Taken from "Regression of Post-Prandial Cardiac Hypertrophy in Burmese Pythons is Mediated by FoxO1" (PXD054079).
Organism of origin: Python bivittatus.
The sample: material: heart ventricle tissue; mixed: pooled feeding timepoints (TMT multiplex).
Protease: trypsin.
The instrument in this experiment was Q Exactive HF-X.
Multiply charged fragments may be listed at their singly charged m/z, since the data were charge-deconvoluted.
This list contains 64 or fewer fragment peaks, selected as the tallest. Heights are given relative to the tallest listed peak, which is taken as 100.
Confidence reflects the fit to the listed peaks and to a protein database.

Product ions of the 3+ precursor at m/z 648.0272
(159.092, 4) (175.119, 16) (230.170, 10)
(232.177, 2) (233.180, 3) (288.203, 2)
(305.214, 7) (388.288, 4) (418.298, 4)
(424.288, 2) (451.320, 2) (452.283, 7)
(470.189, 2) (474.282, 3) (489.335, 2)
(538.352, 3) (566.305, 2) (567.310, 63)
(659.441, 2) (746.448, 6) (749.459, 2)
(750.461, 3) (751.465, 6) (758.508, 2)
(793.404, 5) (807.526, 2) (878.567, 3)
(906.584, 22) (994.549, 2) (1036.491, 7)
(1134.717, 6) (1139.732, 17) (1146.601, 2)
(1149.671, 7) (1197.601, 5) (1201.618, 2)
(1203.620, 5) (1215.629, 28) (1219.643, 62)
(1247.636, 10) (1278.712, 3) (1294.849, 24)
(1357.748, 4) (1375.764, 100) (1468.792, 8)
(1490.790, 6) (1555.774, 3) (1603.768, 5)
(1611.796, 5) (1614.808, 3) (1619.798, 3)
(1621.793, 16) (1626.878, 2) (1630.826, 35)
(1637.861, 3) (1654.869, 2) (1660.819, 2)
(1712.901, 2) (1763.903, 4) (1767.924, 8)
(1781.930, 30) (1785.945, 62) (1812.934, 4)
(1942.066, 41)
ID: (+304.21)-FDPEQDK(+304.21)WIR
Assignment confidence: firm, 99%
Modifications: a TMTpro tag on the N-terminus and a TMTpro tag on K7
Molecular formula: C77[13C]14H138N18[15N]4O24
Error: -0.4 ppm
Share of listed intensity explained: 44%
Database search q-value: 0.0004
From protein: Titin (TTN, A0A9F5I8Y1)
Residues: 13214-13223
Protein's organism: Python bivittatus
Observed mass: 1941.060 Da
Annotation:
y1: 175.119
y2: 288.203
y3: 474.282
y4: 906.584
y6: 1149.671
y7: 1278.712
y8: 1375.764
y9: 1490.790
b1: 452.283
b2: 567.310
b4: 793.404
b6: 1036.491
b7: 1468.792
b8: 1654.869
y8-18: 1357.748
a1: 424.288
a8: 1626.878
precursor: 1942.066
internal DPEQ: 470.189
imm(W): 159.092
cleaved tag: 305.214